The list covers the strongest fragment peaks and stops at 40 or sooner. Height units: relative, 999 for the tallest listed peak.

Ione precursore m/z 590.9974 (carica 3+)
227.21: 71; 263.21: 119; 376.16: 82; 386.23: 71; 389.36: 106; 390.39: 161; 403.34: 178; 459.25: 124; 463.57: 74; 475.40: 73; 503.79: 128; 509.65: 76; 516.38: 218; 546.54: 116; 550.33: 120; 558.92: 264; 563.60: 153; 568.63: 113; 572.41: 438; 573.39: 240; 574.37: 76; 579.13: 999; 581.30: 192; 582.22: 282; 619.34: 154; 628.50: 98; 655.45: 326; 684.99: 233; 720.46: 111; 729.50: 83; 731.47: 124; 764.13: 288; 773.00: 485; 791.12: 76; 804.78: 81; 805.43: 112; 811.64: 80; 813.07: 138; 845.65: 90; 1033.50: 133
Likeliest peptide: LLSPMISALNGSALQQK, probability 0.99
Molecular formula: C77H135N21O24S | Calculated mass: 1769.9710 Da | Precursor neutral mass: 1769.970 Da | Stretches of unproven order: P4-I6, S7-L9, G11-A13
Peaks accounted for:
- b2, 227.21
- y3-NH3, 386.23
- y3, 403.34
- y4, 516.38
- y11²⁺, 558.92
- b13-H2O²⁺, 619.34
- b13²⁺, 628.50
- b6, 655.45
- b14²⁺, 684.99
- y14-H2O²⁺, 720.46
- y14²⁺, 729.50
- y7, 731.47
- y15-H2O²⁺, 764.13
- y15²⁺, 773.00
- b16²⁺, 813.07
- y8, 845.65

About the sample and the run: The analysed material came from Bacteroides thetaiotaomicron. Recorded for this sample: strain: 3731. The digesting enzyme was trypsin. Measurements were performed with LTQ Orbitrap Classic as the instrument. Expect fragment mass errors of up to 0.5 m/z.